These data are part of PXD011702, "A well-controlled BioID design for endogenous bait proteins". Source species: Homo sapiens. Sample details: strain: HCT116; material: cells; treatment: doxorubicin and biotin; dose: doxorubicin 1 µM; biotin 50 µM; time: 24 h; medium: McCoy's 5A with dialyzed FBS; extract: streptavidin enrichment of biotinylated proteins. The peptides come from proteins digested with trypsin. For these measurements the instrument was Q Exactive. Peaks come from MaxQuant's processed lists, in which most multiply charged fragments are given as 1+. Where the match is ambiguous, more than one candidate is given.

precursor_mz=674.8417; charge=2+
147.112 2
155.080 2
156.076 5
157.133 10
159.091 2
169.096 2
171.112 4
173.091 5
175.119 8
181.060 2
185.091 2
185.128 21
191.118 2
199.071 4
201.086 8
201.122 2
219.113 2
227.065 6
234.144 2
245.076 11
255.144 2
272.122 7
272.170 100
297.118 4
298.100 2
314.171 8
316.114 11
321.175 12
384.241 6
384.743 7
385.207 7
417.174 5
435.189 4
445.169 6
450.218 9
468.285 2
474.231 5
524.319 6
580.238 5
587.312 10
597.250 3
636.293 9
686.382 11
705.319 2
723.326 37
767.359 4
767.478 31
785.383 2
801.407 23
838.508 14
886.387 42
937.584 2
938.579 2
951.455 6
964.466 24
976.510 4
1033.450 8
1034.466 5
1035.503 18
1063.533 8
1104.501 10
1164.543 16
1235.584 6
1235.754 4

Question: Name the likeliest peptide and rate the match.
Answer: IAEAYDVLSDPR, secure

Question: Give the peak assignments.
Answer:
m/z 175.119: y1
m/z 272.170: y2
m/z 474.231: y4
m/z 587.312: y5
m/z 686.382: y6
m/z 801.407: y7
m/z 964.466: y8
m/z 1035.503: y9
m/z 1164.543: y10
m/z 1235.584: y11
m/z 185.128: b2
m/z 314.171: b3
m/z 385.207: b4
m/z 255.144: y2-NH3
m/z 157.133: a2
m/z 173.091: int AE-CO
m/z 201.086: int AE
m/z 201.122: int LS
m/z 272.122: int AEA
m/z 435.189: int AEAY

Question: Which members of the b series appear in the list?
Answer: b2, b3 and b4.

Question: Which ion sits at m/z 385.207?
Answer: m/z 385.207 is assigned as b4, that is, the first 4 residues (IAEA), charge 1+.

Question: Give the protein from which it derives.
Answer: DnaJ homolog subfamily B member 1 (DNAJB1, P25685), residues 48 to 59.